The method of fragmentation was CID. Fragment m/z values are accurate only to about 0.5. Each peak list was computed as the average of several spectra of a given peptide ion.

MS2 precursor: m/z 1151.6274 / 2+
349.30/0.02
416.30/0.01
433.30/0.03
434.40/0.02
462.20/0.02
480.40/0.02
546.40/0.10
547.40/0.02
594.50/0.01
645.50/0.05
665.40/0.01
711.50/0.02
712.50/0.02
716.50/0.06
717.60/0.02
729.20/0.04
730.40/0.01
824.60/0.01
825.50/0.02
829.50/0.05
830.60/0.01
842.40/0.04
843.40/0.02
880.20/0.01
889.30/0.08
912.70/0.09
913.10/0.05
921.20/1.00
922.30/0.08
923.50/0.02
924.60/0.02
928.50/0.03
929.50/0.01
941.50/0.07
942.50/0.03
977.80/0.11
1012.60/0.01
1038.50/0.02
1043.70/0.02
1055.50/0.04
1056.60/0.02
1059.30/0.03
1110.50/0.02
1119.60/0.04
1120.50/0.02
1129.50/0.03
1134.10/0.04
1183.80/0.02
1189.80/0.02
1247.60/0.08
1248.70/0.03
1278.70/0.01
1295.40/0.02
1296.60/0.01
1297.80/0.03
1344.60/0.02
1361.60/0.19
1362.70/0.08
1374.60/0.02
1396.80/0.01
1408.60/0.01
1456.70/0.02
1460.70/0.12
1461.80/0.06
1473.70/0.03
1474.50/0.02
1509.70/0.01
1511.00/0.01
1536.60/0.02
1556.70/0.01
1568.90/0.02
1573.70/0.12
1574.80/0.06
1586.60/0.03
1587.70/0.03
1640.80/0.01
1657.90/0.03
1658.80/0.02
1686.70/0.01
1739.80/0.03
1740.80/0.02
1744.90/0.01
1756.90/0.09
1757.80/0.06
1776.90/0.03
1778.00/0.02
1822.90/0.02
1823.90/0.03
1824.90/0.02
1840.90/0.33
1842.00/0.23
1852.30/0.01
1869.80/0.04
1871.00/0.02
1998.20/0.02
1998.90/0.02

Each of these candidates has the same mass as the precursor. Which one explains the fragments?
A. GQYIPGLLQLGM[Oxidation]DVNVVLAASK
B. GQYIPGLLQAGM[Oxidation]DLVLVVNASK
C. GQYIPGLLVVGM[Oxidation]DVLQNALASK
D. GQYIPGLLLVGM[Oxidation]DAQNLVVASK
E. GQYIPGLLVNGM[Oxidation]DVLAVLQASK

Choice E, GQYIPGLLVNGM[Oxidation]DVLAVLQASK.

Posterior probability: 99%
Peak assignments:
m/z 921.20: y18++
m/z 1840.90: y18
m/z 1842.00: y18 iso1
m/z 1361.60: y13
m/z 1573.70: y15
m/z 1460.70: y14
m/z 977.80: y19++
m/z 546.40: y5
m/z 1756.90: b17
m/z 1247.60: y12
m/z 1362.70: y13 iso1
m/z 941.50: b9
m/z 1574.80: y15 iso1
m/z 1757.80: b17 iso1
m/z 1461.80: y14 iso1
m/z 716.50: y7
m/z 829.50: y8
m/z 645.50: y6
m/z 842.40: b8
m/z 729.20: b7
m/z 1055.50: b10
m/z 1248.70: y12 iso1
m/z 928.50: y9
m/z 433.30: y4
m/z 1823.90: y18-NH3
m/z 1657.90: b16
m/z 1473.70: b14
m/z 1739.80: b17-NH3
m/z 942.50: b9 iso1
m/z 462.20: b4
m/z 1043.70: y10
m/z 1998.20: b19
m/z 1658.80: b16 iso1
m/z 1474.50: b14 iso1
m/z 1740.80: b17-NH3 iso1
m/z 547.40: y5 iso1
m/z 1824.90: y18-NH3 iso1
m/z 1056.60: b10 iso1
m/z 717.60: y7 iso1
m/z 843.40: b8 iso1
m/z 1374.60: b13
m/z 830.60: y8 iso1
m/z 929.50: y9 iso1